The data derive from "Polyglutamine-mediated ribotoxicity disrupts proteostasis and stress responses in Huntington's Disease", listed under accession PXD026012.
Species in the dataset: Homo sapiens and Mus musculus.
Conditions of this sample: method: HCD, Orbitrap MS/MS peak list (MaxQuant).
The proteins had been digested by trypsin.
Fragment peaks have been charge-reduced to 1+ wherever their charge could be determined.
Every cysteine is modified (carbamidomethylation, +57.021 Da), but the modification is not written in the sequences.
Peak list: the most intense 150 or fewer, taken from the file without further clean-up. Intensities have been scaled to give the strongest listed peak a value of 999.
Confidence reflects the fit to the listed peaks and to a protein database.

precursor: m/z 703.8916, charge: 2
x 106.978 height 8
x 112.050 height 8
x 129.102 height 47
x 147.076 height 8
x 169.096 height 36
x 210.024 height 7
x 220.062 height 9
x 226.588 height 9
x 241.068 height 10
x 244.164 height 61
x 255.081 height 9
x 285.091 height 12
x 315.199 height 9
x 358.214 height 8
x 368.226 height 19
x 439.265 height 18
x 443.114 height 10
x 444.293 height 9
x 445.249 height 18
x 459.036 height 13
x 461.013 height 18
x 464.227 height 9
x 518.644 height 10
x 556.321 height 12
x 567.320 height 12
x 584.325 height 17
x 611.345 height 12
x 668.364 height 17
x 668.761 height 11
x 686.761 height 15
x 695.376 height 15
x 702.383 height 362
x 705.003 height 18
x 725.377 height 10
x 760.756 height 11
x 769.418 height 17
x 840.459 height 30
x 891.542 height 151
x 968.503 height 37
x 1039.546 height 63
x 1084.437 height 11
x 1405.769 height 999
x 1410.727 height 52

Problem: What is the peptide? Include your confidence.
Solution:
1. APAKAQASAPAQAPK (confidence 99%)

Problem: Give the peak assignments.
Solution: y1-H2O = 129.102, b2 = 169.096, y2 = 244.164, y3 = 315.199, b4 = 368.226, b5 = 439.265, b6 = 567.320, y12^2 = 584.325, y6 = 611.345, y14^2 = 668.364, precursor-NH3^2 = 695.376, b8 = 725.377, y8 = 769.418, y9 = 840.459, y10 = 968.503, y11 = 1039.546

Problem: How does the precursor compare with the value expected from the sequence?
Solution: The deviation from the calculated m/z of 703.8912 is +0.6 ppm.

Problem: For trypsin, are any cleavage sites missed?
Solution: The count is 1, after K4.